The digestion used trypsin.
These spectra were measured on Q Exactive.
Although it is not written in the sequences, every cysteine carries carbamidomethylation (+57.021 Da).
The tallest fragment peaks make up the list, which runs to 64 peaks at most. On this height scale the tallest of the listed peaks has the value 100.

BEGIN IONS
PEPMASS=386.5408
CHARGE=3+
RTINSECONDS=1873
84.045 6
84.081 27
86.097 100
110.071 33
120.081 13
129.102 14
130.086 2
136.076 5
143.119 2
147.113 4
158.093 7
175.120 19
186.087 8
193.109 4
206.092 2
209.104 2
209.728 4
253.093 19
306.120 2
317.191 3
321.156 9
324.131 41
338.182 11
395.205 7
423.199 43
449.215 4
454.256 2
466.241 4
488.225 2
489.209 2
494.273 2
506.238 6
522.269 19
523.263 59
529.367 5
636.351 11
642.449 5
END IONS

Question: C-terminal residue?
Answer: Arginine (R)

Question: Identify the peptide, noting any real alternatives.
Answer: DHAVVIGQYR [confident]

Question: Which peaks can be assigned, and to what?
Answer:
ion	m/z
immonium L/I	86.097
y4	523.263
b4	423.199
b3	324.131
immonium H	110.071
b2	253.093
y1	175.120
b5	522.269
y2	338.182
y5	636.351
y2-NH3	321.156
GQ internal	186.087
y1-NH3	158.093
a4	395.205
y4-NH3	506.238
immonium Q-NH3	84.045
immonium Y	136.076
y3-NH3	449.215
y3	466.241
b3-H2O	306.120
a5	494.273
HA internal	209.104